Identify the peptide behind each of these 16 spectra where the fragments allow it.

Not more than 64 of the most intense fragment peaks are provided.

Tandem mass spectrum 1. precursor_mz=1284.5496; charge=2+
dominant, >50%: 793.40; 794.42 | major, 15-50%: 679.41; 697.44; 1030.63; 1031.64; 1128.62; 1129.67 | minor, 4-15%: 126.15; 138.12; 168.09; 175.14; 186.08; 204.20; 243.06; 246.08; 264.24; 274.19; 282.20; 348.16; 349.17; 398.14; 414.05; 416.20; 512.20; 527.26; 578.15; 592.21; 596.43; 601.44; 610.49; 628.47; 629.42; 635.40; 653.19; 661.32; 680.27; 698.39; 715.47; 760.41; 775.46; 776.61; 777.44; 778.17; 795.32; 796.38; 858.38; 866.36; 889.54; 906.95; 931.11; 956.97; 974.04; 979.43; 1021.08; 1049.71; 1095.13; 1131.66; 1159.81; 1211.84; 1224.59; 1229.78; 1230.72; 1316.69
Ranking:
1. SGTST(ph)PTTPGSTAITPGT(ph)PPSYSSR, 35%
2. SGTS(ph)TPTTPGSTAITPGT(ph)PPSYSSR, 20%
3. SGTSTPTT(ph)PGSTAITPGT(ph)PPSYSSR, 15%
4. S(ph)GTSTPTTPGSTAITPGT(ph)PPSYSSR, 5%
Measured neutral mass: 2567.085 Da
Assigned peaks under the best match: 175.14 y1+, 246.08 b3+, 349.17 y3+, 416.20 b5-H3PO4+, 512.20 y4+, 679.41 y6-NH3+, 680.27 y6-NH3+ isotope, 715.47 b8-H3PO4+, 775.46 y7-H2O+, 793.40 y7+, 794.42 y7+ isotope, 1030.63 y10-H3PO4+, 1128.62 y10+ or b13-H3PO4+, 1131.66 y11-H3PO4+, 1229.78 y11+

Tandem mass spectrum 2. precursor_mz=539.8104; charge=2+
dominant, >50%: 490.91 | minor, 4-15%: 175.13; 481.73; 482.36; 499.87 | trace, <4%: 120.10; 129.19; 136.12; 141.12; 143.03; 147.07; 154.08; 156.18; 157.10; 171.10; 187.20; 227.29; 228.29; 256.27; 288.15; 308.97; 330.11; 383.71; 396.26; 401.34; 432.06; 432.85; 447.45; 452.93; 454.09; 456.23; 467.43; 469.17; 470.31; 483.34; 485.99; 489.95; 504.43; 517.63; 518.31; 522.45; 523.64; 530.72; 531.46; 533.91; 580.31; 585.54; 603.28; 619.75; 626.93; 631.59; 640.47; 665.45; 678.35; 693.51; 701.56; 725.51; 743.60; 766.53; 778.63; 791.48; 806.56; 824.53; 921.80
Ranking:
1. GRS(ph)LALILR, 99%
Calculated monoisotopic mass: 1077.6060 Da
Measured neutral mass: 1077.606 Da
Residues the ladder does not order: G1-L4, A5-L6
Assigned peaks: 157.10 y1-H2O+, 175.13 y1+, 288.15 y2+, 396.26 b4-H3PO4+, 467.43 b5-H3PO4+, 490.91 parent-H3PO4++, 530.72 parent-H2O++, 585.54 y5+, 678.35 b6+, 693.51 b7-H3PO4+, 806.56 b8-H3PO4+

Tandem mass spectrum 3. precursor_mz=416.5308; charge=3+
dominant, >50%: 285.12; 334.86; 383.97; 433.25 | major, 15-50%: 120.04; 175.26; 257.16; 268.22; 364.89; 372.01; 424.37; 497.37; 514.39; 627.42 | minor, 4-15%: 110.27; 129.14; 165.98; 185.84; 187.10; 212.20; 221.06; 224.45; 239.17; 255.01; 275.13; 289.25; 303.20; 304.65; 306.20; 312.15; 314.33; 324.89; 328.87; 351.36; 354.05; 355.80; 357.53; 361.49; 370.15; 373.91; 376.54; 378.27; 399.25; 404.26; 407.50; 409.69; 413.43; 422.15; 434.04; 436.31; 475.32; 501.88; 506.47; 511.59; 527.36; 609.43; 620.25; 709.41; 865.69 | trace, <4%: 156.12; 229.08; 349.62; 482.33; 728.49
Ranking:
1. FHHTIGGS(ph)RR, 98%
Calculated monoisotopic mass: 1246.5721 Da
Protein: Large ribosomal subunit protein eL15 (RPL15, P61313)
Measured neutral mass: 1246.571 Da
Residues the ladder does not order: F1-H2, T4-R9
Assigned peaks: 110.27 imm(H), 120.04 imm(F), 175.26 y1+, 257.16 a2+, 285.12 b2+, 364.89 y7-H3PO4++, 383.97 parent-H3PO4+++, 404.26 b3-H2O+, 422.15 b3+, 433.25 y8-H3PO4++, 482.33 y8++, 501.88 y9-H3PO4++, 514.39 y5-H3PO4+, 627.42 y6-H3PO4+, 728.49 y7-H3PO4+

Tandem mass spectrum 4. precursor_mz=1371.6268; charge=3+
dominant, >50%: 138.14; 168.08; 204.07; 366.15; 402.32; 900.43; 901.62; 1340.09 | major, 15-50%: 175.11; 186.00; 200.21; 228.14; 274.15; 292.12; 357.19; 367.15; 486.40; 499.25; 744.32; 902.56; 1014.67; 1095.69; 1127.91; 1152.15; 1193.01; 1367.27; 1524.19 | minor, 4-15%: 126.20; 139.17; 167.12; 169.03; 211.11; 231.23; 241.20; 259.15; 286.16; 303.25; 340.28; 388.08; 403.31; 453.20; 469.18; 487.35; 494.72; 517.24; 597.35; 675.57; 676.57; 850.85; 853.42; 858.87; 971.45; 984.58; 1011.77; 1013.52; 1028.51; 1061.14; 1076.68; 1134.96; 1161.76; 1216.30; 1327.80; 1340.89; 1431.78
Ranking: unassigned
Measured neutral mass: 4111.859 Da

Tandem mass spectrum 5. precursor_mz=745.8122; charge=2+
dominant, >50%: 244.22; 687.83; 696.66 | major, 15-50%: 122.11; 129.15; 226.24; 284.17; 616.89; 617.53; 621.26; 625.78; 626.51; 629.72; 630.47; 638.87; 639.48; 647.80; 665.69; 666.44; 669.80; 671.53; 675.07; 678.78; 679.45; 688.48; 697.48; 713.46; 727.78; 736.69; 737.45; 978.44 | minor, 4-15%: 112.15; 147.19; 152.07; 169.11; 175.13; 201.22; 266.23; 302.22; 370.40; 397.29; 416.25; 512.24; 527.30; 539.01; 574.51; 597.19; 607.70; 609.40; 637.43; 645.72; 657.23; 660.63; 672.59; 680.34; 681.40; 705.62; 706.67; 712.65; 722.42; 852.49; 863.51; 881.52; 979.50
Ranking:
1. EATLGS(ph)PKDTS(ph)PK, 90%
2. EATLGS(ph)PKDT(ph)SPK, 5%
Calculated monoisotopic mass: 1489.6103 Da
Protein: Ankyrin-2 (ANK2, Q01484)
Measured neutral mass: 1489.610 Da
Residues the ladder does not order: E1-A2, G5-S6, P7-D9, T10-S11
Assigned peaks under the best match: 129.15 y1-H2O+, 147.19 y1+, 201.22 b2+, 226.24 y2-H2O+, 244.22 y2+, 284.17 b3-H2O+, 302.22 b3+, 397.29 b4-H2O+, 512.24 y4+, 539.01 y9++, 621.26 b6-H2O+, 639.48 b6+, 696.66 parent-H3PO4++, 736.69 parent-H2O++, 852.49 y7+, 881.52 b9-H3PO4+, 978.44 y9-H3PO4+

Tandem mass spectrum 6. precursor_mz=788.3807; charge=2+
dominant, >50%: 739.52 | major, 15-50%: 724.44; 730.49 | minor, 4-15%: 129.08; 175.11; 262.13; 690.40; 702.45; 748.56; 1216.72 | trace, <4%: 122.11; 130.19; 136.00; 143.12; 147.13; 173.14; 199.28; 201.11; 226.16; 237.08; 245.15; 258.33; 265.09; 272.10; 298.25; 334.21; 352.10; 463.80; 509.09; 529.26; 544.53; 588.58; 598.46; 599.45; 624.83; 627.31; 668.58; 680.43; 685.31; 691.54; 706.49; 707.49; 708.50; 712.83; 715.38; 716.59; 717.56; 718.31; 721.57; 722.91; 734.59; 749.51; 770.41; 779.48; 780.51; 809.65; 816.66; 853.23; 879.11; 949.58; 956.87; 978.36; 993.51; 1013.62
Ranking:
1. TYSLGSALRPST(ph)SR, 55%
2. TYSLGSALRPS(ph)TSR, 40%
Protein: Vimentin (VIM, P08670)
Measured neutral mass: 1574.747 Da
Assigned peaks under the best match: 136.00 imm(Y), 175.11 y1+, 237.08 a2+, 262.13 y2+, 265.09 b2+, 529.26 y5-H3PO4+, 739.52 parent-H3PO4++, 779.48 parent-H2O++, 1013.62 y10-H3PO4+, 1216.72 b12-H3PO4+

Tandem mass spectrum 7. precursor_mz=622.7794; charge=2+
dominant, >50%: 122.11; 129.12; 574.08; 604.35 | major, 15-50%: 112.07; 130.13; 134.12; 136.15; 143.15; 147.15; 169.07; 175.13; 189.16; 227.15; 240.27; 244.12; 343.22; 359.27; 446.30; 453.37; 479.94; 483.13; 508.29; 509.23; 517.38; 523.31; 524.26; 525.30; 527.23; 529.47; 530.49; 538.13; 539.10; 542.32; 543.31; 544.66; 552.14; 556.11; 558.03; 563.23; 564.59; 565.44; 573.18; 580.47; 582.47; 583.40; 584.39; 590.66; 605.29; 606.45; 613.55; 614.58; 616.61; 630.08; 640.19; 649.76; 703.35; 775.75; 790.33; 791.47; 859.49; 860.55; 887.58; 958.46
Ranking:
1. TSVS(ph)SVSASPSR, 95%
Calculated monoisotopic mass: 1243.5446 Da
Protein: Neurofilament heavy polypeptide (NEFH, P12036)
Measured neutral mass: 1243.544 Da
Residues the ladder does not order: T1-S2, V3-S4, P10-S11
Assigned peaks: 175.13 y1+, 189.16 b2+, 244.12 y2-H2O+, 359.27 y3+, 446.30 y4+, 479.94 y10-H3PO4++, 517.38 y5+, 524.26 b5-H2O+, 542.32 b5+, 543.31 b6-H3PO4+, 574.08 parent-H3PO4++, 604.35 y6+, 605.29 y6+ isotope, 703.35 y7+, 790.33 y8+, 791.47 y8+ isotope, 859.49 y9-H3PO4+, 958.46 y10-H3PO4+

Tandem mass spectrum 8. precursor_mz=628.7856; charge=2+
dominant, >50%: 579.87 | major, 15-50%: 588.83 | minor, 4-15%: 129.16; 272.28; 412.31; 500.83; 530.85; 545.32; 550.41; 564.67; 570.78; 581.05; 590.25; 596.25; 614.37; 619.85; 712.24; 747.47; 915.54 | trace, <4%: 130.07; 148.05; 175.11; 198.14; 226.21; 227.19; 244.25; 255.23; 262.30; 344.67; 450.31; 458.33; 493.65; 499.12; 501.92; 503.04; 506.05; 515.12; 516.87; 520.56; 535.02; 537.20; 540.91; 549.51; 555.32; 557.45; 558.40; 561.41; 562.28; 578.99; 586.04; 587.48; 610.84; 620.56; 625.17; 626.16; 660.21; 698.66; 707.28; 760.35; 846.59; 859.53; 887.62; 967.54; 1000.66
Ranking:
1. SRS(ph)VSDSSVPR, 80%
2. SRSVS(ph)DSSVPR, 15%
Protein: Bridge-like lipid transfer protein family member 1 (BLTP1, Q2LD37)
Measured neutral mass: 1255.557 Da
Assigned peaks under the best match: 175.11 y1+, 226.21 b2-H2O+, 227.19 b2-NH3+, 244.25 b2+, 255.23 y2-NH3+, 272.28 y2+, 412.31 b4-H3PO4+, 458.33 y4+, 545.32 y5+, 579.87 parent-H3PO4++, 614.37 b6-H3PO4+, 619.85 parent-H2O++, 712.24 b6+, 747.47 y7+, 846.59 y8+, 887.62 b9-H3PO4+, 915.54 y9-H3PO4+, 967.54 b9-H2O+

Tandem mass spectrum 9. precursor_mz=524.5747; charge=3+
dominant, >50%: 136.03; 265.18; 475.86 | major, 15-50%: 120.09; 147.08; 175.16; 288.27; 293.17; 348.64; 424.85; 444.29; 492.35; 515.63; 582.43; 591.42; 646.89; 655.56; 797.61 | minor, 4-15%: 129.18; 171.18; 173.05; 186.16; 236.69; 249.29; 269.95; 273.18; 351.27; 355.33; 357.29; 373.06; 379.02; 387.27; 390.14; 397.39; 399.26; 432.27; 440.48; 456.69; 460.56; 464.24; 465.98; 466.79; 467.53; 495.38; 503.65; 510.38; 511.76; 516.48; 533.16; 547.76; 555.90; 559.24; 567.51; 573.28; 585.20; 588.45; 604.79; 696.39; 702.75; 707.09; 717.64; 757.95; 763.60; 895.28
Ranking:
1. YEASILTHDS(ph)SIR, 65%
2. YEASILTHDSS(ph)IR, 30%
Protein: Fibrinogen gamma chain (FGG, P02679)
Measured neutral mass: 1570.702 Da
Assigned peaks under the best match: 136.03 imm(Y), 175.16 y1+, 265.18 a2+, 288.27 y2+, 293.17 b2+, 357.29 y3-H2O+, 444.29 y4-H3PO4+, 492.35 parent-H3PO4+++, 559.24 y5-H3PO4+, 604.79 y10++, 895.28 y7+

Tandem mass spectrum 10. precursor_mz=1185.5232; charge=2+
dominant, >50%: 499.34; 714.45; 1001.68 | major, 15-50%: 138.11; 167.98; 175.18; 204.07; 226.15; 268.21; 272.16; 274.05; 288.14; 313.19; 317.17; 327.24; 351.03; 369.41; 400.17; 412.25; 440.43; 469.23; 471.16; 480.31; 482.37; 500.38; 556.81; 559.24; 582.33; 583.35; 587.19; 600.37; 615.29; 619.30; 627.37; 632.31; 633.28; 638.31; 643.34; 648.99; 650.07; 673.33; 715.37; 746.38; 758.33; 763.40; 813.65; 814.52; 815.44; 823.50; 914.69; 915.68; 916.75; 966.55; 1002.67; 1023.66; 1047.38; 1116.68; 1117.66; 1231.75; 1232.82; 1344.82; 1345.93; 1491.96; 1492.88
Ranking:
1. YSS(ph)C(cam)STIFLDDSTVSQPNLR, 35%
2. YS(ph)SC(cam)STIFLDDSTVSQPNLR, 30%
3. YSSC(cam)S(ph)TIFLDDSTVSQPNLR, 25%
4. YSSC(cam)ST(ph)IFLDDSTVSQPNLR, 10%
Protein: Cyclin-Y-like protein 1 (CCNYL1, Q8N7R7)
Measured neutral mass: 2369.032 Da
Assigned peaks under the best match: 175.18 y1+, 288.14 y2+, 400.17 b3-H2O+, 480.31 b4-H3PO4+, 482.37 y4-NH3+, 499.34 y4+, 500.38 y4+ isotope, 627.37 y5+, 714.45 y6+, 715.37 y6+ isotope, 746.38 y13++, 813.65 y7+, 914.69 y8+, 1001.68 y9+, 1002.67 y9+ isotope, 1116.68 y10+, 1117.66 y10+ isotope, 1231.75 y11+, 1344.82 y12+

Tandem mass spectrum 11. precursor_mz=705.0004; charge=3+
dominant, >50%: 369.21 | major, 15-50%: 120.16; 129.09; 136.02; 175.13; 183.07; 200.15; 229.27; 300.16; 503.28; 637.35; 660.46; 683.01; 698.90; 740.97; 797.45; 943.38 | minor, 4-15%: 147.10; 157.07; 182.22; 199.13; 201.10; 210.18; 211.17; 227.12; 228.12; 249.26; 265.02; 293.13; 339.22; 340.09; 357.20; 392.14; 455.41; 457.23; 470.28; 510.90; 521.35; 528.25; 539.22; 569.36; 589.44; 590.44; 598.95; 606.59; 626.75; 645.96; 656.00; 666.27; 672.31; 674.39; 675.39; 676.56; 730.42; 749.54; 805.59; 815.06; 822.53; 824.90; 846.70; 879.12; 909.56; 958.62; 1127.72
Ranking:
1. QVEYLDLDLDSGKS(ph)TPPR, 65%
2. QVEYLDLDLDSGKST(ph)PPR, 35%
Protein: GRB2-associated-binding protein 1 (GAB1, Q13480)
Measured neutral mass: 2111.979 Da
Assigned peaks under the best match: 136.02 imm(Y), 157.07 y1-H2O+, 175.13 y1+, 200.15 a2+, 210.18 b2-H2O+, 339.22 b3-H2O+, 357.20 b3+, 369.21 y3+, 455.41 y8++, 470.28 y4+, 503.28 b4-NH3+, 539.22 y5-H3PO4+, 569.36 y10++, 626.75 y11++, 637.35 y5+, 698.90 parent-H2O+++, 740.97 y13++, 797.45 y14++, 822.53 y7+ or b14++, 879.12 y15++, 909.56 y8+, 943.38 y16++

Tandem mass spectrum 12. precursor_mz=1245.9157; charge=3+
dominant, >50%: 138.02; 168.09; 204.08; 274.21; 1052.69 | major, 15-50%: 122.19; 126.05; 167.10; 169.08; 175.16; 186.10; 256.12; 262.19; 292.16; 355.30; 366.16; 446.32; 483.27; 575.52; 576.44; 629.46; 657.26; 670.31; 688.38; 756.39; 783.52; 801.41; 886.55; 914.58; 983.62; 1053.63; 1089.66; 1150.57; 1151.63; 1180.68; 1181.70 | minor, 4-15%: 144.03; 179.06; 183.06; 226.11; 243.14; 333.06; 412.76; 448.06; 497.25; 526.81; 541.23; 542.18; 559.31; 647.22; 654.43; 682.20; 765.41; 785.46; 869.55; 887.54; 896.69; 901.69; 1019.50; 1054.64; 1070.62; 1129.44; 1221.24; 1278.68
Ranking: unknown
Measured neutral mass: 3734.725 Da

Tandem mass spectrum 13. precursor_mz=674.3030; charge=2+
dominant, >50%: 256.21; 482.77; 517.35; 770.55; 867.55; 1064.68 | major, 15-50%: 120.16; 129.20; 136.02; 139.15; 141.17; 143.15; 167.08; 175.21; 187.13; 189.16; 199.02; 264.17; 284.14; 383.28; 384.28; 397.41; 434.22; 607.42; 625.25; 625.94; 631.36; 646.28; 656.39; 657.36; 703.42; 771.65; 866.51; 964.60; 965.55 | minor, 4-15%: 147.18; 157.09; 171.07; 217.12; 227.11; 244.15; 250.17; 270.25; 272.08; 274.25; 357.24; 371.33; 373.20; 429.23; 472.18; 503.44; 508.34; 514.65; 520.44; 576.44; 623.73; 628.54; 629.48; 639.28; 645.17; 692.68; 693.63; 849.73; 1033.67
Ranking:
1. SES(ph)PPYSFVVR, 98%
Calculated monoisotopic mass: 1346.5908 Da
Measured neutral mass: 1346.591 Da
Residues the ladder does not order: S1-E2
Assigned peaks: 120.16 imm(F), 136.02 imm(Y), 157.09 y1-H2O+, 175.21 y1+, 189.16 a2+, 217.12 b2+, 256.21 y2-H2O+, 274.25 y2+, 373.20 y3+, 383.28 b4-H3PO4+, 482.77 y8++, 517.35 y9-H3PO4++, 520.44 y4+, 607.42 y5+, 770.55 y6+, 771.65 y6+ isotope, 867.55 y7+, 964.60 y8+, 1033.67 y9-H3PO4+

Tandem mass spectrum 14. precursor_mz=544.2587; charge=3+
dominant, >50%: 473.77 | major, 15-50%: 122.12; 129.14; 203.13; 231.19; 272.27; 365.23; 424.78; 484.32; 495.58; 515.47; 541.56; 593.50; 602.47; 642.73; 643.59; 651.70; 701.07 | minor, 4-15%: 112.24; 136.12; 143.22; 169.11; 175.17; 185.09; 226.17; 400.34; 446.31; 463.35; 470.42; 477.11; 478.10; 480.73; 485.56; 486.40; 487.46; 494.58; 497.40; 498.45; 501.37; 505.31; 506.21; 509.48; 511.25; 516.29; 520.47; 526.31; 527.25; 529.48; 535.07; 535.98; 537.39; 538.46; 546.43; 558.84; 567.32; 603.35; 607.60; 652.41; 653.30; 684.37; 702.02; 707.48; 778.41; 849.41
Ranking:
1. TEVSSS(ph)IYFHKPR, 60%
2. TEVSS(ph)SIYFHKPR, 30%
Protein: G-protein coupled receptor 37-like 1 (GPR37L1, O60883)
Measured neutral mass: 1629.754 Da
Assigned peaks under the best match: 136.12 imm(Y), 175.17 y1+, 203.13 a2+, 231.19 b2+, 272.27 y2+, 400.34 y3+, 480.73 y7++, 515.47 y8-H3PO4++, 537.39 y4+, 538.46 parent-H2O+++, 567.32 b10-H3PO4++, 602.47 y10-H3PO4++, 651.70 y10++ or y11-H3PO4++, 684.37 y5+, 701.07 y11++, 849.41 b8-H3PO4+

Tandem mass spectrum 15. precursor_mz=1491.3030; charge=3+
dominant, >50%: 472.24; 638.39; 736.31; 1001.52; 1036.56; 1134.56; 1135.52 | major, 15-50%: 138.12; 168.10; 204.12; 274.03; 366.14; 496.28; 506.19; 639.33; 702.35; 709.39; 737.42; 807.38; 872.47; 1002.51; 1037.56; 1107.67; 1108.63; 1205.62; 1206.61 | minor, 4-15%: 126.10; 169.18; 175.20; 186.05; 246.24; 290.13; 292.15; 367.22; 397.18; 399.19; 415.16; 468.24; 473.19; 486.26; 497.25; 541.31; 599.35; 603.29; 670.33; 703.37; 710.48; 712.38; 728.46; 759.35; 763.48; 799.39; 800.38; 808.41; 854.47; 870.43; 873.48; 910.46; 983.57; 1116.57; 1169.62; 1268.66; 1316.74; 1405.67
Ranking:
1. TDC(cam)EPVGLEPAVEQSSAASELAEAS(ph)SEELAEAPTEAPS(ph)PEAR, 30%
2. TDC(cam)EPVGLEPAVEQSSAASELAEASS(ph)EELAEAPTEAPS(ph)PEAR, 20%
3. TDC(cam)EPVGLEPAVEQS(ph)SAASELAEASSEELAEAPTEAPS(ph)PEAR, 15%
4. TDC(cam)EPVGLEPAVEQSSAAS(ph)ELAEASSEELAEAPTEAPS(ph)PEAR, 15%
Measured neutral mass: 4470.887 Da
Assigned peaks under the best match: 175.20 y1+, 246.24 y2+, 472.24 y4+, 473.19 y4+ isotope, 506.19 b4+, 541.31 y5-H3PO4+, 603.29 b5+, 638.39 y6-H3PO4+, 639.33 y5+, 702.35 b6+, 703.37 b6+ isotope, 709.39 y7-H3PO4+, 710.48 y7-H3PO4+ isotope, 736.31 y6+, 737.42 y6+ isotope, 759.35 b7+, 763.48 b14++, 807.38 y7+, 808.41 y7+ isotope, 854.47 b8-H2O+, 872.47 b8+, 873.48 b8+ isotope, 983.57 b9-H2O+, 1001.52 b9+, 1002.51 b9+ isotope, 1036.56 y10-H3PO4+, 1107.67 y11-H3PO4+, 1108.63 y11-H3PO4+ isotope, 1116.57 y10-H2O+, 1134.56 y10+, 1135.52 y10+ isotope, 1169.62 b11+, 1205.62 y11+, 1206.61 y11+ isotope, 1268.66 b12+, 1405.67 y13+

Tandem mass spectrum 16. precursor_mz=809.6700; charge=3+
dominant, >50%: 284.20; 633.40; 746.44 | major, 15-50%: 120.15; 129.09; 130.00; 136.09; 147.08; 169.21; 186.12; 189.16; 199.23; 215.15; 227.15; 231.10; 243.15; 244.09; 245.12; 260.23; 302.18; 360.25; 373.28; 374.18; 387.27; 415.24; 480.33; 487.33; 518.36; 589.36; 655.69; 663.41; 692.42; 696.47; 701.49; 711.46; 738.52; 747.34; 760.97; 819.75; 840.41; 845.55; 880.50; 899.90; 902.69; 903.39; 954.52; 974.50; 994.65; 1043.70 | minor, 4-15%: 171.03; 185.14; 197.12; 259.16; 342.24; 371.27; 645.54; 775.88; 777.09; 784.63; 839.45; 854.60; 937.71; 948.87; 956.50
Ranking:
1. TSLITEEEDS(ph)TS(ph)EVLDEELK, 40%
2. TSLITEEEDS(ph)T(ph)SEVLDEELK, 20%
3. TSLITEEEDST(ph)S(ph)EVLDEELK, 15%
4. TSLIT(ph)EEEDSTS(ph)EVLDEELK, 10%
Protein: Soluble lamin-associated protein of 75 kDa (FAM169A, Q9Y6X4)
Measured neutral mass: 2425.988 Da
Assigned peaks under the best match: 147.08 y1+, 189.16 b2+, 260.23 y2+, 284.20 b3-H2O+, 302.18 b3+, 371.27 y3-H2O+, 387.27 a4+, 415.24 b4+, 518.36 y4+, 633.40 y5+, 746.44 y6+, 747.34 y6+ isotope, 845.55 y7+, 903.39 b8+, 956.50 y15++ or y8-H2O+, 974.50 y8+

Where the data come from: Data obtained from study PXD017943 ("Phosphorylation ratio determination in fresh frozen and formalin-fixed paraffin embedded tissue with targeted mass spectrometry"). The sample was taken from Homo sapiens. The spectra were recorded on Orbitrap Fusion Lumos. Fragments were measured at unit resolution, so match them within 0.5 m/z.